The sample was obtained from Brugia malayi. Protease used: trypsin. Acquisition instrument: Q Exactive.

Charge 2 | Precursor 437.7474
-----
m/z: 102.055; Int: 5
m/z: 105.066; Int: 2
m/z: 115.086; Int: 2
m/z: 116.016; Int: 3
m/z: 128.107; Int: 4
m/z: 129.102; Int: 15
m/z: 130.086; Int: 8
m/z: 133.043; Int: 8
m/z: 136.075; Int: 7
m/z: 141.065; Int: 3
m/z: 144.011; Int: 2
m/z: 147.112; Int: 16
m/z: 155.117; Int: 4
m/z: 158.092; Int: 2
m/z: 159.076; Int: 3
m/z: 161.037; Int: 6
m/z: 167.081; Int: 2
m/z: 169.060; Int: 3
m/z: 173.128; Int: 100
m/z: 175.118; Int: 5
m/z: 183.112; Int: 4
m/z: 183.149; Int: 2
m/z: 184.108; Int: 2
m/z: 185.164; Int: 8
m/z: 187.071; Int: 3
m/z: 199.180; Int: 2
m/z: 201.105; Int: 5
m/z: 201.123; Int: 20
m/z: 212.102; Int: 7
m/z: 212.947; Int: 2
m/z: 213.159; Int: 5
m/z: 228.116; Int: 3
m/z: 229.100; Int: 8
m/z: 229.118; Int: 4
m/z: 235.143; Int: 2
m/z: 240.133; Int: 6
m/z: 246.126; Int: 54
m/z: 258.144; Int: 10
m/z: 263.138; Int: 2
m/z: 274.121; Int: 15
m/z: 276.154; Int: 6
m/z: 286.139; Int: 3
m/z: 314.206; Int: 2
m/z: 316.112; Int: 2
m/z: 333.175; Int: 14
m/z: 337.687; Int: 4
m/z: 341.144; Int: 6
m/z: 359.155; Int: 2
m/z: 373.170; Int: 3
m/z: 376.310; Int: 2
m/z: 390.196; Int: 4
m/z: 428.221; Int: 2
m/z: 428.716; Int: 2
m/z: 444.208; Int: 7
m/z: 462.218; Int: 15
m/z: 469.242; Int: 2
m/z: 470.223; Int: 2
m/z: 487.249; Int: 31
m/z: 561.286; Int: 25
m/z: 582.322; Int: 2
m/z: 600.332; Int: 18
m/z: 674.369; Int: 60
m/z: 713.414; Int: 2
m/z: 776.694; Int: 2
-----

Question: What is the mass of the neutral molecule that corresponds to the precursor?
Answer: From (m/z − 1.00728) × 2 we get 873.480 Da.

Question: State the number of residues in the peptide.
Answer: Residue count: 8.

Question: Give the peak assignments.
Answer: y1 = 147.112 | y2 = 276.154 | y3 = 333.175 | y4 = 462.218 | y5 = 561.286 | y6 = 674.369 | y6^2 = 337.687 | b2 = 201.123 | b3 = 314.206 | y1-H2O = 129.102 | y1-NH3 = 130.086 | y2-H2O = 258.144 | y4-H2O = 444.208 | b2-H2O = 183.112 | a2 = 173.128 | internal EG-CO = 159.076 | internal EG-H2O = 169.060 | internal IV-CO = 185.164 | internal EG = 187.071 | internal IV = 213.159 | internal VE = 229.118 | internal VEG = 286.139 | internal EGE = 316.112 | Imm-E = 102.055

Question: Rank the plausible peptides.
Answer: SIIVEGEK
Estimated confidence: 99%
Competing matches: none
Apparently also in the isolation window: C(cam)IIPNEK, 2+, precursor 437.23. Ions: b2 = 274.121 | y3 = 390.196 | y4 = 487.249 | y5 = 600.332 | y6 = 713.414